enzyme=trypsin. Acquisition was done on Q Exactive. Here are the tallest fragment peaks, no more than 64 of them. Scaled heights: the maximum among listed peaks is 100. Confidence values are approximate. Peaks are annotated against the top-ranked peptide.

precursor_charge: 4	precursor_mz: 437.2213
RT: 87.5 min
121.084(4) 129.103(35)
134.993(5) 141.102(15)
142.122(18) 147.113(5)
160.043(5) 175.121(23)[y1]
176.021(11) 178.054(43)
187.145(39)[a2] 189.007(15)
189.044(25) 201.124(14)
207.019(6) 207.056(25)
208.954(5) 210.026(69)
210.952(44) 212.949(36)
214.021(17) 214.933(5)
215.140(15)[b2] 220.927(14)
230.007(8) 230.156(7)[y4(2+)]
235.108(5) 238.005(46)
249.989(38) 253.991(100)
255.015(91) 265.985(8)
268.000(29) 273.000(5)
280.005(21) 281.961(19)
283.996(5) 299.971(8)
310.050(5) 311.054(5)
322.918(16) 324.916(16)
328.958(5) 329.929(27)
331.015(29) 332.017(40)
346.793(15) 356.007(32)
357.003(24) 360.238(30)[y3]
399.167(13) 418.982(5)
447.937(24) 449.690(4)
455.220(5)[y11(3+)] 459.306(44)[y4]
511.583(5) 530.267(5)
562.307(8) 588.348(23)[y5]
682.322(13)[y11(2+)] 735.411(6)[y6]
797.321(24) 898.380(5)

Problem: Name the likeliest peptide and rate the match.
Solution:
1. ITPAHDFNDFEVGKR [very strong]

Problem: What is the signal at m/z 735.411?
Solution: m/z 735.411: y6, the last 6 residues (FEVGKR), charge 1+.

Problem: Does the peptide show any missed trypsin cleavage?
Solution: 1, namely after K14.